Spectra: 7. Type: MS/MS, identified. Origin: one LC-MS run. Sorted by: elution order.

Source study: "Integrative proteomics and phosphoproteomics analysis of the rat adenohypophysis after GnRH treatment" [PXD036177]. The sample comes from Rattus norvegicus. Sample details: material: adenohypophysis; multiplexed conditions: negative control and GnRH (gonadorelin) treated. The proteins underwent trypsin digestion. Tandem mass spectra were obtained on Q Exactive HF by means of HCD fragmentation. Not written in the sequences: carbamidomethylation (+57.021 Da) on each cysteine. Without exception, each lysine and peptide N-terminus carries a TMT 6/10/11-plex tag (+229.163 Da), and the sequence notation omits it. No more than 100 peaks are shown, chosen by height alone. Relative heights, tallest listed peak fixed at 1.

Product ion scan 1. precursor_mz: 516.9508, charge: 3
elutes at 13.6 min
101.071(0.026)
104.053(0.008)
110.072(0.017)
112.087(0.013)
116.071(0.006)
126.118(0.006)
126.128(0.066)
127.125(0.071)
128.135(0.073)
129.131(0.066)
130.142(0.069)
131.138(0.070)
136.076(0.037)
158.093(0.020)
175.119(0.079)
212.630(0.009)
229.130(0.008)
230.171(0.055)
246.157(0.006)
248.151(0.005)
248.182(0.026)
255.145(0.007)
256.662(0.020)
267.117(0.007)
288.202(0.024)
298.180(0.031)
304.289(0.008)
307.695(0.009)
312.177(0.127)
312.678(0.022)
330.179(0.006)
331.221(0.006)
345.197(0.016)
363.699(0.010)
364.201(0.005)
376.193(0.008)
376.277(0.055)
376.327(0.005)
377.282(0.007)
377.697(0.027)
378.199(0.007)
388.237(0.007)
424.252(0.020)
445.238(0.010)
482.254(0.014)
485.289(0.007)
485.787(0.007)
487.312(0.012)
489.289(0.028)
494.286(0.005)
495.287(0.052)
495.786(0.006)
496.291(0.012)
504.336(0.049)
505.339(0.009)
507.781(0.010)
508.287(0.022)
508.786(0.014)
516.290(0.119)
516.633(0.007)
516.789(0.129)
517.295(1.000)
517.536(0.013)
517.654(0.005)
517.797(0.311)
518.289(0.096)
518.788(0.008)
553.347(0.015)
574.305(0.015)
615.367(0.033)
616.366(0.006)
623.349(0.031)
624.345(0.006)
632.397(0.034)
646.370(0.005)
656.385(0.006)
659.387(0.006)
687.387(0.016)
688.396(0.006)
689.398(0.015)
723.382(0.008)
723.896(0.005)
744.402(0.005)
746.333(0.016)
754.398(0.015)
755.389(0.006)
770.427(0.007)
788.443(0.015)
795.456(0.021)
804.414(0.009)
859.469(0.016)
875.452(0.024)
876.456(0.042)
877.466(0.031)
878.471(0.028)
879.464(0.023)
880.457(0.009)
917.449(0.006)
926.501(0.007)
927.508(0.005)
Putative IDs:
1) GHAQMYQQK, secure
Organism: Rattus norvegicus
Observed mass: 1547.831 Da
Annotation: Q immonium (101.071); M immonium (104.053); H immonium (110.072); reporter ion (126.118); reporter ion (126.128); reporter ion (127.125); reporter ion (128.135); reporter ion (129.131); reporter ion (130.142); reporter ion (131.138); Y immonium (136.076); b_2^2 (212.630); intact tag (230.171); b_3^2 (248.151); b_4^2 (312.177); b_4^2 isotope (312.678); y_1 (376.277); y_1 isotope (377.282); b_5^2 (377.697); b_5^2 isotope (378.199); b_2 (424.252); y_2-NH3 (487.312); b_3 (495.287); b_3 isotope (496.291); y_2 (504.336); y_2 isotope (505.339); y_3-NH3 (615.367); y_3-NH3 isotope (616.366); b_4 (623.349); y_3 (632.397); b_5 (754.398); y_4 (795.456); b_6 (917.449); y_5 (926.501); y_5 isotope (927.508)

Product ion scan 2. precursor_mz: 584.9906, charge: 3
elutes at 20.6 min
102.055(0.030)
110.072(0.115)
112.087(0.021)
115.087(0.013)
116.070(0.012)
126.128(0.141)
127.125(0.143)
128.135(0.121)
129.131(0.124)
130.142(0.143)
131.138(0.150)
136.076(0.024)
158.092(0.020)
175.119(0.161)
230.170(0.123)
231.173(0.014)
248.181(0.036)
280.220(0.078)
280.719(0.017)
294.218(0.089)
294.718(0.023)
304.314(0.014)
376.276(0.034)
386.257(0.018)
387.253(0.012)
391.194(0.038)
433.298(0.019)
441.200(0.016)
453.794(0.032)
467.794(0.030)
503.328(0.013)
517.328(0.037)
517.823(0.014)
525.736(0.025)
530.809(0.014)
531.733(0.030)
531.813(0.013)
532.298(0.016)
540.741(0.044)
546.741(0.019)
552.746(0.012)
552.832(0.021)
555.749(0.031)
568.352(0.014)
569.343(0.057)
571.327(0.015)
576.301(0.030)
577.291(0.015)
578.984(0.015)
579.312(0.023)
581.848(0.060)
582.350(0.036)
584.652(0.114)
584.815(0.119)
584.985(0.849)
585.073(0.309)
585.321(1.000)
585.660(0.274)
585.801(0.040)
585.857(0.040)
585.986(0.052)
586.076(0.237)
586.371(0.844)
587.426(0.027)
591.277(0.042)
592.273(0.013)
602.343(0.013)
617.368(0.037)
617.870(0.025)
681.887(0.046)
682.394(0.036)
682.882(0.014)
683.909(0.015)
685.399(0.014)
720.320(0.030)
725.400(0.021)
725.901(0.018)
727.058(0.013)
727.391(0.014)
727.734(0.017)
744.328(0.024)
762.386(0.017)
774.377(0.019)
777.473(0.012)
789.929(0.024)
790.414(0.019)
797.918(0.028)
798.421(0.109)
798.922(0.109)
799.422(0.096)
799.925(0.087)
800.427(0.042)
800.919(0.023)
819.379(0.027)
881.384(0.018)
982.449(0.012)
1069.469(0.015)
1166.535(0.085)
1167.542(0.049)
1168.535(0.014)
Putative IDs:
1) KPSYVEAESER, secure
Organism: Rattus norvegicus
Observed mass: 1751.950 Da
Annotation: E immonium (102.055); R-NH3 immonium (112.087); reporter ion (126.128); reporter ion (127.125); reporter ion (128.135); reporter ion (129.131); reporter ion (130.142); reporter ion (131.138); Y immonium (136.076); y_1-NH3 (158.092); y_1 (175.119); intact tag (230.170); intact tag isotope (231.173); b_1^2 (294.218); b_1^2 isotope (294.718); b_3^2 (386.257); y_3 (391.194); b_4^2 (467.794); b_5^2 (517.328); prec-H2O^3 (578.984); prec-NH3^3 (579.312); b_6^2 (581.848); b_6^2 isotope (582.350); b_1 (587.426); y_5 (591.277); b_7^2 (617.368); b_7^2 isotope (617.870); b_8^2 (681.887); b_8^2 isotope (682.394); y_6 (720.320); b_9^2 (725.400); b_9^2 isotope (725.901); b_10^2 (789.929); y_7 (819.379); y_8 (982.449); y_9 (1069.469); y_10 (1166.535); y_10 isotope (1167.542); y_10 2nd isotope (1168.535)

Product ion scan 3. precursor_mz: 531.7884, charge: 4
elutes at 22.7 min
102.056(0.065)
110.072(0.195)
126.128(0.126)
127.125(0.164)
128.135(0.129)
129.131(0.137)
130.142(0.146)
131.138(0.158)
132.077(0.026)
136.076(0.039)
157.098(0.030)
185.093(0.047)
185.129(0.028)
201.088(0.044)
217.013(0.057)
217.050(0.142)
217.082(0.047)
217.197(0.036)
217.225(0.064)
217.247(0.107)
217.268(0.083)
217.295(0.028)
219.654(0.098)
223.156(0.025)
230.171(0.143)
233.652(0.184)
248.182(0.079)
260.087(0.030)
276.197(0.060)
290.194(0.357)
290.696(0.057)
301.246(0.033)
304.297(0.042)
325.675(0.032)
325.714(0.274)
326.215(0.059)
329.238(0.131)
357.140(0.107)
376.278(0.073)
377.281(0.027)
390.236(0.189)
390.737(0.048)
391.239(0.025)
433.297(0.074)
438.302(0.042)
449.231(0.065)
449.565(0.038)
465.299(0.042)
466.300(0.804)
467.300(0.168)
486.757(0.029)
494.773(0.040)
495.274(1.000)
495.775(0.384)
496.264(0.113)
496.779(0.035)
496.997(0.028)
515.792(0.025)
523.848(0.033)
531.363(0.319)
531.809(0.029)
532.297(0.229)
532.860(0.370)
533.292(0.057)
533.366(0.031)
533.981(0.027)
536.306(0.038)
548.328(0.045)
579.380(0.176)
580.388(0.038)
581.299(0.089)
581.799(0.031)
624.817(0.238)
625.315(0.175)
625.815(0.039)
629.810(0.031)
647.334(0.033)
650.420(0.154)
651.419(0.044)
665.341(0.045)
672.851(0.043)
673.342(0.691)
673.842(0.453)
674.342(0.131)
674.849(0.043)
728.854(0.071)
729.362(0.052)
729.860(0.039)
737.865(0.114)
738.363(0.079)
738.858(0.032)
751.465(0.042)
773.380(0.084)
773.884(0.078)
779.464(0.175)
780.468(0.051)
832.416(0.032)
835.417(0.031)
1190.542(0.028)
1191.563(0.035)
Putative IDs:
1) VHLAEPSGDPARECK, secure
Observed mass: 2123.124 Da
Annotation: E immonium (102.056); H immonium (110.072); reporter ion (126.128); reporter ion (127.125); reporter ion (128.135); reporter ion (129.131); reporter ion (130.142); reporter ion (131.138); internal PS-CO (157.098); internal PS (185.093); internal LA (185.129); internal AE (201.088); intact tag (230.171); b_2^2 (233.652); internal SGD (260.087); b_3^2 (290.194); b_3^2 isotope (290.696); a_1 (301.246); b_4^2 (325.714); b_4^2 isotope (326.215); b_1 (329.238); internal PSGD (357.140); y_1 (376.278); y_1 isotope (377.281); b_5^2 (390.236); b_5^2 isotope (390.737); b_5^2 2nd isotope (391.239); a_2 (438.302); y_10^3 (449.231); y_10^3 isotope (449.565); b_2 (466.300); b_2 isotope (467.300); y_6-NH3^2 (486.757); y_6^2 (495.274); y_6^2 isotope (495.775); y_2 (536.306); b_3 (579.380); b_3 isotope (580.388); y_8^2 (581.299); y_8^2 isotope (581.799); y_9^2 (624.817); y_9^2 isotope (625.315); y_9^2 2nd isotope (625.815); y_3-H2O (647.334); b_4 (650.420); b_4 isotope (651.419); y_3 (665.341); y_10^2 (673.342); y_10^2 isotope (673.842); y_10^2 2nd isotope (674.342); y_10^2 3rd isotope (674.849); y_11-H2O^2 (728.854); y_11-H2O^2 isotope (729.362); y_11-H2O^2 2nd isotope (729.860); y_11^2 (737.865); y_11^2 isotope (738.363); a_5 (751.465); y_12^2 (773.380); y_12^2 isotope (773.884); b_5 (779.464); b_5 isotope (780.468)

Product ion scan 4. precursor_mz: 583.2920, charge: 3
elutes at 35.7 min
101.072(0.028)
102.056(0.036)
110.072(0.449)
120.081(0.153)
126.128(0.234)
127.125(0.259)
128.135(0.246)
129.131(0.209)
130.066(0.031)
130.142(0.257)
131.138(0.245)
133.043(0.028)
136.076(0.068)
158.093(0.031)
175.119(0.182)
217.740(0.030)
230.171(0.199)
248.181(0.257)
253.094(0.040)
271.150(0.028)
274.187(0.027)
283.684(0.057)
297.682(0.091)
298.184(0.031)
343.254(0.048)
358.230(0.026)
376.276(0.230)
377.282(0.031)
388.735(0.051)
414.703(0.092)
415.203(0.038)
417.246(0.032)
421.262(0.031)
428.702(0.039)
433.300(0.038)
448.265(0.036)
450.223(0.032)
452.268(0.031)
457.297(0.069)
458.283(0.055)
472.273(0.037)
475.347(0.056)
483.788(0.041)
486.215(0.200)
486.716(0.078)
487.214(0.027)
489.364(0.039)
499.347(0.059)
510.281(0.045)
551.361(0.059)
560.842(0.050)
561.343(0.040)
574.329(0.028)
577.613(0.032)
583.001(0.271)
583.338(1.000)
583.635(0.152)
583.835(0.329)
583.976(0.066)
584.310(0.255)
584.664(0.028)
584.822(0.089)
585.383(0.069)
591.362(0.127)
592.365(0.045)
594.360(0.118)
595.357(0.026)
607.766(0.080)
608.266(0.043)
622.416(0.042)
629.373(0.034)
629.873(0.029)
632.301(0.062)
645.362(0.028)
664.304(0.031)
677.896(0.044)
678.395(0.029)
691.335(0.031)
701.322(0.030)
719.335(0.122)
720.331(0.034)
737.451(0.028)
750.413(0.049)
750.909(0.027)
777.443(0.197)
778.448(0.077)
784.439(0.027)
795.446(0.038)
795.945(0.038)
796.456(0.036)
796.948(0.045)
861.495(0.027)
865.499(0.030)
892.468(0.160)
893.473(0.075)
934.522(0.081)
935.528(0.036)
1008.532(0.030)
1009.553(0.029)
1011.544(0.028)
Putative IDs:
1) QNCSHDWGIFVR, secure
Organism: Rattus norvegicus
Observed mass: 1746.854 Da
Annotation: Q immonium (101.072); H immonium (110.072); F immonium (120.081); reporter ion (126.128); reporter ion (127.125); reporter ion (128.135); reporter ion (129.131); reporter ion (130.142); reporter ion (131.138); C(cam) immonium (133.043); y_1-NH3 (158.093); y_1 (175.119); intact tag (230.171); internal HD (253.094); y_2 (274.187); b_1 (358.230); b_5^2 (428.702); b_2 (472.273); b_6^2 (486.215); b_6^2 isotope (486.716); b_6^2 2nd isotope (487.214); prec-NH3^3 (577.613); y_5 (591.362); y_5 isotope (592.365); b_8^2 (607.766); b_8^2 isotope (608.266); b_3 (632.301); b_9^2 (664.304); b_4-H2O (701.322); b_4 (719.335); y_6 (777.443); y_6 isotope (778.448); y_7 (892.468); y_7 isotope (893.473)

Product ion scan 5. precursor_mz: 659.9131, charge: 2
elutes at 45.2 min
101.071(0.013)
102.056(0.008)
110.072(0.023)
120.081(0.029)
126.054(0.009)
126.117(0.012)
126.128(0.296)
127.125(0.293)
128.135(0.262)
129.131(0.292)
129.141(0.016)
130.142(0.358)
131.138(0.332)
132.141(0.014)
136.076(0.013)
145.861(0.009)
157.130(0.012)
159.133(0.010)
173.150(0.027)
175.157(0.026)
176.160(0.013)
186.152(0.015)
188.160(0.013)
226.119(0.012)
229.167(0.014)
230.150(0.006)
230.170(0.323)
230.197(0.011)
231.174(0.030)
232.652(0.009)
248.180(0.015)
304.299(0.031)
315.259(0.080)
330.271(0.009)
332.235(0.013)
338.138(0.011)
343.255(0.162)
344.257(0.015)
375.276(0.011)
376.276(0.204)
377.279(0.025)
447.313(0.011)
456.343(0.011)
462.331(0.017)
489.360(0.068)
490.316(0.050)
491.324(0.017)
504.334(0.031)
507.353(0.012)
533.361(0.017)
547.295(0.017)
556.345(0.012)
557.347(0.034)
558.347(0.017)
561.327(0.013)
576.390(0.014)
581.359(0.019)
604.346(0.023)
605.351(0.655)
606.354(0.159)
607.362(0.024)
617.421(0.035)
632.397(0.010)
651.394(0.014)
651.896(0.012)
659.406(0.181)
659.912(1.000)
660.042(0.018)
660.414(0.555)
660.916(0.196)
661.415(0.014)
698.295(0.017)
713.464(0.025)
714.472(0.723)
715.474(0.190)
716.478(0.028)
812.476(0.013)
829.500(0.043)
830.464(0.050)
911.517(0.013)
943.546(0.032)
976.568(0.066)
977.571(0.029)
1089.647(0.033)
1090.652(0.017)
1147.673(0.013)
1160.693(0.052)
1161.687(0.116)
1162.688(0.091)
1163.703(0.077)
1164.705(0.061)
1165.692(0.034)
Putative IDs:
1) LFDPQLK, secure
Observed mass: 1317.812 Da
Annotation: Q immonium (101.071); F immonium (120.081); reporter ion (126.117); reporter ion (126.128); reporter ion (127.125); reporter ion (128.135); reporter ion (129.131); reporter ion (129.141); reporter ion (130.142); reporter ion (131.138); reporter ion isotope (132.141); internal PQ (226.119); intact tag (230.170); intact tag isotope (231.174); a_1 (315.259); b_1 (343.255); b_1 isotope (344.257); y_1 (376.276); y_1 isotope (377.279); a_2 (462.331); y_2 (489.360); b_3 (605.351); b_3 isotope (606.354); b_3 2nd isotope (607.362); y_3 (617.421); prec-NH3^2 (651.394); prec-NH3^2 isotope (651.896); prec^2 (659.912); prec^2 isotope (660.414); prec^2 2nd isotope (660.916); prec^2 3rd isotope (661.415); y_4 (714.472); y_4 isotope (715.474); y_4 2nd isotope (716.478); y_5-NH3 (812.476); y_5 (829.500); b_5 (830.464); b_6 (943.546); y_6 (976.568); y_6 isotope (977.571)

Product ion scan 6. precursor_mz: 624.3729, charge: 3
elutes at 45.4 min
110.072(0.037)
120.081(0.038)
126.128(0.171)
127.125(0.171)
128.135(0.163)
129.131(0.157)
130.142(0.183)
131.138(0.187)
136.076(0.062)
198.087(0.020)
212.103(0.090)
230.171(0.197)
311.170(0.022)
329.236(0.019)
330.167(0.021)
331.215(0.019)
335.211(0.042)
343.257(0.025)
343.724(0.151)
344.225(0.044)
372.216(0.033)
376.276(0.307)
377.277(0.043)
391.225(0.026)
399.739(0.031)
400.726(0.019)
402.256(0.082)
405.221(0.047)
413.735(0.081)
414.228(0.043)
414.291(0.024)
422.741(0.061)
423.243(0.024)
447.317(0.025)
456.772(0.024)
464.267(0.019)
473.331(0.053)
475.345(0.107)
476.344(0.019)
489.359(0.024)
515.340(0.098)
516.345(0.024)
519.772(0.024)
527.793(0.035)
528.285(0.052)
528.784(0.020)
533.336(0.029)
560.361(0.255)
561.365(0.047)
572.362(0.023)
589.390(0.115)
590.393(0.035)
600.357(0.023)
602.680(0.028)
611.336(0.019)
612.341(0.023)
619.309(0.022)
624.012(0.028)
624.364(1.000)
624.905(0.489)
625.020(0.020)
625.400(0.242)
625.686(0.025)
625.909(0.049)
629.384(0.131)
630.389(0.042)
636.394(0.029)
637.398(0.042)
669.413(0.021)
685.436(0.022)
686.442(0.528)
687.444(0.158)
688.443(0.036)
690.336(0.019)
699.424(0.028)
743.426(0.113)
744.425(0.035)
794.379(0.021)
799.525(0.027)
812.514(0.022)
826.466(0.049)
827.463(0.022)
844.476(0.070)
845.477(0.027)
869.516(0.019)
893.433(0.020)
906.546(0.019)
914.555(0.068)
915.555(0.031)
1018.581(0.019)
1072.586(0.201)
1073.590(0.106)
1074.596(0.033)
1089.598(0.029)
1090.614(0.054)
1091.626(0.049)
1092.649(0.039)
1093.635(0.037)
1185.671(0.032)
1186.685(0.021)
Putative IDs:
1) TALNNTLDLPNVK, secure
Observed mass: 1870.097 Da
Annotation: reporter ion (126.128); reporter ion (127.125); reporter ion (128.135); reporter ion (129.131); reporter ion (130.142); reporter ion (131.138); internal PN (212.103); intact tag (230.171); internal PNV (311.170); internal TLD (330.167); b_1 (331.215); y_4-NH3^2 (335.211); y_4^2 (343.724); y_4^2 isotope (344.225); y_1 (376.276); y_1 isotope (377.277); b_2 (402.256); y_2 (475.345); b_3 (515.340); b_3 isotope (516.345); y_3-NH3 (572.362); y_3 (589.390); y_3 isotope (590.393); b_4 (629.384); b_4 isotope (630.389); y_4-NH3 (669.413); y_4 (686.442); y_4 isotope (687.444); y_4 2nd isotope (688.443); b_5 (743.426); b_5 isotope (744.425); y_5 (799.525); b_6-H2O (826.466); b_6-H2O isotope (827.463); b_6 (844.476); b_6 isotope (845.477); y_6 (914.555); y_6 isotope (915.555); b_8 (1072.586); b_8 isotope (1073.590); b_8 2nd isotope (1074.596); b_9 (1185.671)

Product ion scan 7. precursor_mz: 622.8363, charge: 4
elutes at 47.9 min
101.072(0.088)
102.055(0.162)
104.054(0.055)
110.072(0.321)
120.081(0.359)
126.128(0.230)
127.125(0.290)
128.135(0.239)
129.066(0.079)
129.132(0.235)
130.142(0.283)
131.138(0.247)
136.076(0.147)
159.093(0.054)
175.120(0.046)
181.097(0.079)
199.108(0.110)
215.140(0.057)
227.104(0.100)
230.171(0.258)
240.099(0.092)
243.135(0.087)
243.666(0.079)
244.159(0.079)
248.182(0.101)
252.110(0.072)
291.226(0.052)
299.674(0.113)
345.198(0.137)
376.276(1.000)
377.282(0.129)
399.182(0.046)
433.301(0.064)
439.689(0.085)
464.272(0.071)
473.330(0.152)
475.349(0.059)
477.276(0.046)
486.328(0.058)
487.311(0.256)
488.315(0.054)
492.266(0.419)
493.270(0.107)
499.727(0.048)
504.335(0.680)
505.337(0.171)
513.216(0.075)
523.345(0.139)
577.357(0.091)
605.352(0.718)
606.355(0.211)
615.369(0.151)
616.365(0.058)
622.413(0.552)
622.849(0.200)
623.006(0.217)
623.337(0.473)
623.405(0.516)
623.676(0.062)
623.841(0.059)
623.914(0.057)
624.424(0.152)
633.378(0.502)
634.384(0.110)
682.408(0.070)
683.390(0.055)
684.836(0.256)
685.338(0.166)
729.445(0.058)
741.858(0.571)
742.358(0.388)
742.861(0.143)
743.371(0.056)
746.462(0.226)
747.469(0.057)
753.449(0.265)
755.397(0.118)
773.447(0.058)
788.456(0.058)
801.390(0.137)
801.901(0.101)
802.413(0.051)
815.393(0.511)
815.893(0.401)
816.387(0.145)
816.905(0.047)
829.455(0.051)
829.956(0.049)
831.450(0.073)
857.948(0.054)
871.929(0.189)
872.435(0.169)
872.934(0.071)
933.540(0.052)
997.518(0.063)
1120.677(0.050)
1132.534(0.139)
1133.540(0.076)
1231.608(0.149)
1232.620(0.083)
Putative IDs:
1) DFLPEGEDVHNFLLEQK, secure
Organism: Rattus norvegicus
Observed mass: 2487.316 Da
Annotation: Q immonium (101.072); E immonium (102.055); H immonium (110.072); F immonium (120.081); reporter ion (126.128); reporter ion (127.125); reporter ion (128.135); reporter ion (129.132); reporter ion (130.142); reporter ion (131.138); internal PE-CO (199.108); internal LE-CO (215.140); internal PE (227.104); intact tag (230.171); internal LE (243.135); y_2-NH3^2 (244.159); internal HN (252.110); b_1 (345.198); y_1 (376.276); y_1 isotope (377.282); a_2 (464.272); y_2-H2O (486.328); y_2-NH3 (487.311); y_2-NH3 isotope (488.315); b_2 (492.266); b_2 isotope (493.270); y_2 (504.335); y_2 isotope (505.337); a_3 (577.357); b_3 (605.352); b_3 isotope (606.355); y_3-H2O (615.369); y_3 (633.378); y_3 isotope (634.384); b_10^2 (684.836); b_10^2 isotope (685.338); b_11^2 (741.858); b_11^2 isotope (742.358); b_11^2 2nd isotope (742.861); y_4 (746.462); y_4 isotope (747.469); b_12^2 (815.393); b_12^2 isotope (815.893); b_5 (831.450); b_13^2 (871.929); b_13^2 isotope (872.435); b_13^2 2nd isotope (872.934); b_8 (1132.534); b_8 isotope (1133.540); b_9 (1231.608); b_9 isotope (1232.620)